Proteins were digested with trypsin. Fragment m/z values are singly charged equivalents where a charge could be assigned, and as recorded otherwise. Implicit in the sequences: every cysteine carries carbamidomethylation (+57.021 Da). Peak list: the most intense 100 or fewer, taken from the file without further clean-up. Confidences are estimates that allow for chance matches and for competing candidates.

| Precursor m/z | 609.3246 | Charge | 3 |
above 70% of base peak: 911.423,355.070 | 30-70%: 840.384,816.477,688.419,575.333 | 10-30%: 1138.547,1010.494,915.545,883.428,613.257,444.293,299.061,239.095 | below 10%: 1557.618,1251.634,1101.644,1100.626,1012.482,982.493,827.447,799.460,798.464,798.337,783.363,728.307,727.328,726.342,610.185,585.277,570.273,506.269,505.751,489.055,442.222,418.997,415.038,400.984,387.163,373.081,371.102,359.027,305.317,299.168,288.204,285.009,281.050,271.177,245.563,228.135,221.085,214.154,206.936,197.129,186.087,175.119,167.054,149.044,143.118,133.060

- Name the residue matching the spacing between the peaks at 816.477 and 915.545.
  gap=99.068; residue=valine (V); residue mass=99.068

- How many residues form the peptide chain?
  17 residues in total.

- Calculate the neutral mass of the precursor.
  M = (m/z − 1.00728) × 3 = 1824.952 Da.

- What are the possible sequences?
  DRDPELGGAVQLMGVLR 0.99

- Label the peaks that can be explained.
  y(1) (175.12), y(2) (288.20), y(4) (444.29), y(5) (575.33), y(6) (688.42), y(7) (816.48), y(8) (915.55), y(11) (1100.63), b(3) (387.16), b(5) (613.26), b(6) (726.34), b(7) (783.36), b(8) (840.38), b(9) (911.42), b(10) (1010.49), b(10) 2+ (505.75), b(11) (1138.55), b(12) (1251.63), y(2)-NH3 (271.18), a(9) (883.43), a(10) (982.49), internal-GGA (186.09), internal-VQ (228.14)

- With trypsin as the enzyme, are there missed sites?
  n = 1; after R2.

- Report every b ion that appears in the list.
  b3, b5, b6, b7, b8, b9, b10, b11 and b12.